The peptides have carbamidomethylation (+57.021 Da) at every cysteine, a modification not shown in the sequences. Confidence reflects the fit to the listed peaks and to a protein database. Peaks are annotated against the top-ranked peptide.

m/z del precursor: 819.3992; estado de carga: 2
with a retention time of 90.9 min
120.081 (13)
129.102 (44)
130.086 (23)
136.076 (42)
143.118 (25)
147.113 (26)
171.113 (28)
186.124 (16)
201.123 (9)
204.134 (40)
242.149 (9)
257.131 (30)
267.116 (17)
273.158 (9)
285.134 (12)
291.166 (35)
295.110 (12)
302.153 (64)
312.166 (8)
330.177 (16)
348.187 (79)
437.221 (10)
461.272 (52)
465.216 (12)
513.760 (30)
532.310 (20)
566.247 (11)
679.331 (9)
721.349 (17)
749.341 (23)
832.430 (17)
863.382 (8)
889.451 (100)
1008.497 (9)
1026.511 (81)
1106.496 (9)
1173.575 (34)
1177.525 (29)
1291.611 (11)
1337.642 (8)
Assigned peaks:
mz,ion
147.113,y_1 +K
204.134,y_2 +G
291.166,y_3 +S
348.187,y_4 +G
461.272,y_5 +L
532.310,y_6 +A
832.430,y_9 +GGW
889.451,y_10 +G
1026.511,y_11 +H
513.760,y_11^2+
1173.575,y_12 +F
171.113,b_2 +GL
302.153,b_3 +M
465.216,b_4 +Y
749.341,b_6 +FH
863.382,b_8 +GG
1106.496,b_10 +GW
1177.525,b_11 +A
129.102,y_1-18
130.086,y_1-17
186.124,y_2-18
273.158,y_3-18
330.177,y_4-18
1008.497,y_11-18
143.118,a_2
437.221,a_4
721.349,a_6
242.149,internal-ALG
267.116,internal-MY-28
285.134,internal-FH
295.110,internal-MY
120.081,imm. F
136.076,imm. Y
Likeliest peptide: GLMYFHGGGWALGSGK
Assignment confidence: confident
Also possible: none found
Modified residues: none; Error: +1.1 ppm; Bonds covered: 13 of 15; Protein: Tumor necrosis factor ligand superfamily member 10 (A0A8C4H9Z6); Residues: 113-128; Taxon: Dicentrarchus labrax; Residues the ladder does not order: G1-L2, G9-W10

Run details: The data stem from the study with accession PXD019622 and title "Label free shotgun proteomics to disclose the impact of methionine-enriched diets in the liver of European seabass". The sample comes from Dicentrarchus labrax. Sample details: material: liver; time: 85 days of feeding. The digesting enzyme was trypsin. Instrument | Q Exactive.